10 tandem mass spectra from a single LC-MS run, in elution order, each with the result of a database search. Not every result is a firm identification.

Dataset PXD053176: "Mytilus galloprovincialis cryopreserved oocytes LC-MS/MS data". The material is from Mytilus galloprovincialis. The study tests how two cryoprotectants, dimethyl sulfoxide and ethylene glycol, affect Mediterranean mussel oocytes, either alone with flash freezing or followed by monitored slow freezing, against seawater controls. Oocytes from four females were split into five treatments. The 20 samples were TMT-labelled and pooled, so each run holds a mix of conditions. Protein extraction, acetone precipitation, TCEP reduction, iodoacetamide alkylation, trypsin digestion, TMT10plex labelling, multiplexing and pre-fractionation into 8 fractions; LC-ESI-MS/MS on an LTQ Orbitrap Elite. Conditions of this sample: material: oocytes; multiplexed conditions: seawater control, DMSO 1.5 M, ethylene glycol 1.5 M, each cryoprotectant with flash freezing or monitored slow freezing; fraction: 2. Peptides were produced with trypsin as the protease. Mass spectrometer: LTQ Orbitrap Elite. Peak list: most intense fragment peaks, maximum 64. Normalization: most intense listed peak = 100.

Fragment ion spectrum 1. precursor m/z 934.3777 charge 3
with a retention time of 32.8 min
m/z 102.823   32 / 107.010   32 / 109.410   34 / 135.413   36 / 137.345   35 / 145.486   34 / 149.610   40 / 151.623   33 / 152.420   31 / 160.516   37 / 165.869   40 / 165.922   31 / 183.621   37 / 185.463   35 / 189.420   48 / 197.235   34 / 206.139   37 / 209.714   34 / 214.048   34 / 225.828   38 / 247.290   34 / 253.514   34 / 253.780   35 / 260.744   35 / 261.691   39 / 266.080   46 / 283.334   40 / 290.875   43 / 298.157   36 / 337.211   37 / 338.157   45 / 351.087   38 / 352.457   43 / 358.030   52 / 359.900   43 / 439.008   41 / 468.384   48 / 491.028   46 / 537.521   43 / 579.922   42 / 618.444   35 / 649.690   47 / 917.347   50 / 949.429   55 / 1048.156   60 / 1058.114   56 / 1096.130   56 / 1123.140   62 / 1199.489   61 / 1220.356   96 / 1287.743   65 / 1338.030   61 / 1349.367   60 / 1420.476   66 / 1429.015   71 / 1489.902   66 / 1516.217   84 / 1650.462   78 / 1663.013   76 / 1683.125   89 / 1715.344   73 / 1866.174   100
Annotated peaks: nothing assigned
Potential peptides: no reliable match

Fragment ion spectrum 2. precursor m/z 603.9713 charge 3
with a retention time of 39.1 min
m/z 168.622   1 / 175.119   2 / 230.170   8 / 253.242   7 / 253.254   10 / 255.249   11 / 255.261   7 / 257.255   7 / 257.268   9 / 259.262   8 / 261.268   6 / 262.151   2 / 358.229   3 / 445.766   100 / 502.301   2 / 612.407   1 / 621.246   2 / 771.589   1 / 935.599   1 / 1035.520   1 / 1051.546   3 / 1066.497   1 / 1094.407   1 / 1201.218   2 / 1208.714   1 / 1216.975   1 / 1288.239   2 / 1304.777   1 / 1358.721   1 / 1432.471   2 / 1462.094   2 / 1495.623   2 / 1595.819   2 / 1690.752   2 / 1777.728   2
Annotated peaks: 175.119 [y1 +R], 262.151 [y2 +S], 621.246 [y5 +DDE], 502.301 [b6++], 230.170 [cleaved tag]
Potential peptides:
1. [+229.1629]-GK[+229.1629]NTGSADDDESR, 80%

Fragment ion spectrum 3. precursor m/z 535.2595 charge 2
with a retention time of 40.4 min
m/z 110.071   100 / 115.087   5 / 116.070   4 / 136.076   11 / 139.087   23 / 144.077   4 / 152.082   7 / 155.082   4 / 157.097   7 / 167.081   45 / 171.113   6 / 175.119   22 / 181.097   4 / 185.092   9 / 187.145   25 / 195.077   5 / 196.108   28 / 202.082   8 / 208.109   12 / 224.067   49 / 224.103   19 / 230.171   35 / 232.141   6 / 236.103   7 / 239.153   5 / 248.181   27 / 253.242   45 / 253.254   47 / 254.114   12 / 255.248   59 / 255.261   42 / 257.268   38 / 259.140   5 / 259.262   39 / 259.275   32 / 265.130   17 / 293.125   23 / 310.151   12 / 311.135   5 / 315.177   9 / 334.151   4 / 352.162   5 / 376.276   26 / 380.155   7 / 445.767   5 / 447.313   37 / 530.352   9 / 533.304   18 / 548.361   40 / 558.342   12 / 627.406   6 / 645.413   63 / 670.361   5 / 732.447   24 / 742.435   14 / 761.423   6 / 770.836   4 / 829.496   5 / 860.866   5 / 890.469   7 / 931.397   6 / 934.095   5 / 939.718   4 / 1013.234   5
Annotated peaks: nothing assigned
Potential peptides: unidentified

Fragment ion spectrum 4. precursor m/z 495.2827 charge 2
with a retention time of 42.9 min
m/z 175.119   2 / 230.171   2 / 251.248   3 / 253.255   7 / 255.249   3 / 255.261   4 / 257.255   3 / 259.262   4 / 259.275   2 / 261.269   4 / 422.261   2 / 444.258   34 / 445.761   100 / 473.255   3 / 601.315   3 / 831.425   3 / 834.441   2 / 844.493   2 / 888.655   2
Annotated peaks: 175.119 [y1 +R], 473.255 [b3 +[+229.1629]-GGE], 601.315 [b4 +Q], 230.171 [cleaved tag]
Potential peptides:
1. [+229.1629]-GGEQITR, 60%

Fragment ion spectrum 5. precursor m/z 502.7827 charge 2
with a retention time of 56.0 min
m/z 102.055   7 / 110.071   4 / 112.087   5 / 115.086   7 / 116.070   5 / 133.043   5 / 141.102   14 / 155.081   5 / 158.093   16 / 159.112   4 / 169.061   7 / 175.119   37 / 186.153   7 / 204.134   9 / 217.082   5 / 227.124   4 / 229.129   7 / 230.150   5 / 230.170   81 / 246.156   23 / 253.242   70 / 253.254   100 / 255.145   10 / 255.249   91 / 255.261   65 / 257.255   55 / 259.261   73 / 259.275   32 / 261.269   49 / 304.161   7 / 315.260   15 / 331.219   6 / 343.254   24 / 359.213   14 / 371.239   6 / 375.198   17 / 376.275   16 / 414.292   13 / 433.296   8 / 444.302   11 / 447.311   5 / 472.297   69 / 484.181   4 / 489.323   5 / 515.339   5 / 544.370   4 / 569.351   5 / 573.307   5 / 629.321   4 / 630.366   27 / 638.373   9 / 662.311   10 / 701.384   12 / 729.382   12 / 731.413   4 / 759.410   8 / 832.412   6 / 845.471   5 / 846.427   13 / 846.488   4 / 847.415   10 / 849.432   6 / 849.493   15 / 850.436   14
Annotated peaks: 175.119 [y1 +R], 304.161 [y2 +E], 375.198 [y3 +A], 331.219 [b1 +[+229.1629]-T], 444.302 [b2 +L], 515.339 [b3 +A], 630.366 [b4 +D], 158.093 [y1-NH3], 102.055 [Imm-E], 112.087 [Imm-R-NH3], 230.170 [cleaved tag]
Potential peptides:
1. [+229.1629]-TLADAER, 75%

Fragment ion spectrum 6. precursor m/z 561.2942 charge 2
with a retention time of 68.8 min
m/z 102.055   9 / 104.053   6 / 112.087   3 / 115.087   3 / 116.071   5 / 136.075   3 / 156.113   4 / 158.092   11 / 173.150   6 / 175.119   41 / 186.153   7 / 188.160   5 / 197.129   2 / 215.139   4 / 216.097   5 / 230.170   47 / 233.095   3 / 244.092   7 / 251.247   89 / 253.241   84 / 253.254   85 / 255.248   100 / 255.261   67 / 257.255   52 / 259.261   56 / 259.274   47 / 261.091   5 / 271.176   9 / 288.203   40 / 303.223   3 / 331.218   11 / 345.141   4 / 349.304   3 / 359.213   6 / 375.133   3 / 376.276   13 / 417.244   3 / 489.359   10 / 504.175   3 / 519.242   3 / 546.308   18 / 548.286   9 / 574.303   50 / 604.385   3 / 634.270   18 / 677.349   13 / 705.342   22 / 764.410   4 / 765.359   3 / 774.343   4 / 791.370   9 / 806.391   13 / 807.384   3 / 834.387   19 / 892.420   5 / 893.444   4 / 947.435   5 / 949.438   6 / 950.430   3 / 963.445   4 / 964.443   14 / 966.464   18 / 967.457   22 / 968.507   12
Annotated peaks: 175.119 [y1 +R], 288.203 [y2 +I], 417.244 [y3 +E], 548.286 [y4 +M], 791.370 [y6 +NE], 331.218 [b1 +[+229.1629]-T], 574.303 [b3 +NE], 705.342 [b4 +M], 834.387 [b5 +E], 158.092 [y1-NH3], 271.176 [y2-NH3], 774.343 [y6-NH3], 303.223 [a1], 546.308 [a3], 677.349 [a4], 806.391 [a5], 375.133 [int. NEM], 504.175 [int. NEME], 102.055 [Imm-E], 104.053 [Imm-M], 112.087 [Imm-R-NH3], 230.170 [cleaved tag]
Potential peptides:
1. [+229.1629]-TNEMEIR, 80%

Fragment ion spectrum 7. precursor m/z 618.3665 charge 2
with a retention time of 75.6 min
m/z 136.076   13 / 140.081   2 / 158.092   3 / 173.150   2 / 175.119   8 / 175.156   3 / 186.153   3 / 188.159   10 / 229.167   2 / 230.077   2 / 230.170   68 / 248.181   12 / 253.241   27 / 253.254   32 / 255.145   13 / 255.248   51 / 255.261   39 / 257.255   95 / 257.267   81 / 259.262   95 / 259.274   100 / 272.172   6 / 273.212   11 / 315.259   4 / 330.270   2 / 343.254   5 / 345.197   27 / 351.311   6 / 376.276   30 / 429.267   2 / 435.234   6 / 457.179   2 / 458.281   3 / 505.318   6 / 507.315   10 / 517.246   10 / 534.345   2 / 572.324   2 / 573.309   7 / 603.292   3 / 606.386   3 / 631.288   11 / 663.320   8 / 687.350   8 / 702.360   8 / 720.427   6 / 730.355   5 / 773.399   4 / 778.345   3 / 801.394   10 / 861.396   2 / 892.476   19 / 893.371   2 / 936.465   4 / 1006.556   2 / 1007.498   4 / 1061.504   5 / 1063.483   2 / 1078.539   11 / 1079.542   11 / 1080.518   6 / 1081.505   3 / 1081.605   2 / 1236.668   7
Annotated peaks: nothing assigned
Potential peptides: unassigned

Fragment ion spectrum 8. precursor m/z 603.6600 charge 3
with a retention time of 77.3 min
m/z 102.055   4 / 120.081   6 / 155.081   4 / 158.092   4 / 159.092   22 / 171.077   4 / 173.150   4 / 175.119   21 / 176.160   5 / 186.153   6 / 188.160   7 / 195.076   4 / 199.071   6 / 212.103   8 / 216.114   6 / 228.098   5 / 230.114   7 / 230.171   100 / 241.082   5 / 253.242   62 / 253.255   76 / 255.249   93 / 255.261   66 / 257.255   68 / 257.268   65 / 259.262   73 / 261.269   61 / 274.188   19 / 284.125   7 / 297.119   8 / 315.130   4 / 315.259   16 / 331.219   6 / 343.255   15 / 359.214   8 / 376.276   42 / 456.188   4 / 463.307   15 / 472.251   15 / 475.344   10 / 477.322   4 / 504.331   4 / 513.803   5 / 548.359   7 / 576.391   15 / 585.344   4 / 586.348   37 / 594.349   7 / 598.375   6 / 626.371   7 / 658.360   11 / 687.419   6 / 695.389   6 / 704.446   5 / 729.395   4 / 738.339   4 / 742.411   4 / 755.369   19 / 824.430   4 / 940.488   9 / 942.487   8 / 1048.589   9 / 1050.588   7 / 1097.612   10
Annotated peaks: nothing assigned
Potential peptides: unknown

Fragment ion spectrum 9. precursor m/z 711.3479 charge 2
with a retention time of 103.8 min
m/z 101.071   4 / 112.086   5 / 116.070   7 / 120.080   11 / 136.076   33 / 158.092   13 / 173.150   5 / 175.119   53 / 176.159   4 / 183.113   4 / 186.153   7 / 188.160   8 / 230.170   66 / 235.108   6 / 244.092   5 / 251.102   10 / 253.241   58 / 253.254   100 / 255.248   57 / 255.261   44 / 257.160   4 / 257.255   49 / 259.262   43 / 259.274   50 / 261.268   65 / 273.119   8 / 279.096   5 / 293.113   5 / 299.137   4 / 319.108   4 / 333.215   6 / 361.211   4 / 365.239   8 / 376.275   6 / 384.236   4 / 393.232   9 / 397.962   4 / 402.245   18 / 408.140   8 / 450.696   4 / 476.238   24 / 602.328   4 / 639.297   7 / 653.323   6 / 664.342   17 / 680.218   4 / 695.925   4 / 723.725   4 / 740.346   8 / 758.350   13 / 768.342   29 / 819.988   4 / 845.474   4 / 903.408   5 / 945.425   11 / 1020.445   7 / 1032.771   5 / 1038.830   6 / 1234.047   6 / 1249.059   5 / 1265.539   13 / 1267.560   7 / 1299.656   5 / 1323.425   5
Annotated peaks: 175.119 [y1 +R], 402.245 [y3 +QV], 664.342 [y5 +FD], 393.232 [b1 +[+229.1629]-Y], 758.350 [b4 +YSD], 1020.445 [b6 +FD], 158.092 [y1-NH3], 257.160 [y2-NH3], 384.236 [y3-H2O], 740.346 [b4-H2O], 365.239 [a1], 101.071 [Imm-Q], 112.086 [Imm-R-NH3], 120.080 [Imm-F], 136.076 [Imm-Y], 230.170 [cleaved tag]
Potential peptides:
1. [+229.1629]-YYSDFDQVR, 50%
Likely co-fragmented peptide: [+229.1629]-MDYEYSIDR, 2+, precursor 710.83. Ions: 476.238 [b2], 639.297 [b3], 653.323 [y5], 768.342 [b4], 945.425 [y7]

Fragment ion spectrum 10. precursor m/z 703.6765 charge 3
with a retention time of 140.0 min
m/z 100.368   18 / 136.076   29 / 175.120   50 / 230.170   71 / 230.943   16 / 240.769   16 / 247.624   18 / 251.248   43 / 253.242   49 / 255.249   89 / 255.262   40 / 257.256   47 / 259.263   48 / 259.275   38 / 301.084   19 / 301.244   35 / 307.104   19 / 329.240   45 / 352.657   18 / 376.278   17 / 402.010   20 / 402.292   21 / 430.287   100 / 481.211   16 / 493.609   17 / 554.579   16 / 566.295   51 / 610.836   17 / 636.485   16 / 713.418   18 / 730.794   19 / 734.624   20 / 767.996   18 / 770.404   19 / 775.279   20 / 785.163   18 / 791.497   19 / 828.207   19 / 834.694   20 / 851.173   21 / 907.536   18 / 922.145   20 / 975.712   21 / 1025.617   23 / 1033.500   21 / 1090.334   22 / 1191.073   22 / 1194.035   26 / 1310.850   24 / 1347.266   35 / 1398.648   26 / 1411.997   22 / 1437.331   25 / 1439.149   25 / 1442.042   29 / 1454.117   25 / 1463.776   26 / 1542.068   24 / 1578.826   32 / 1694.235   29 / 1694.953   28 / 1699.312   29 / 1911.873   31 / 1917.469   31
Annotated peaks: nothing assigned
Potential peptides: none found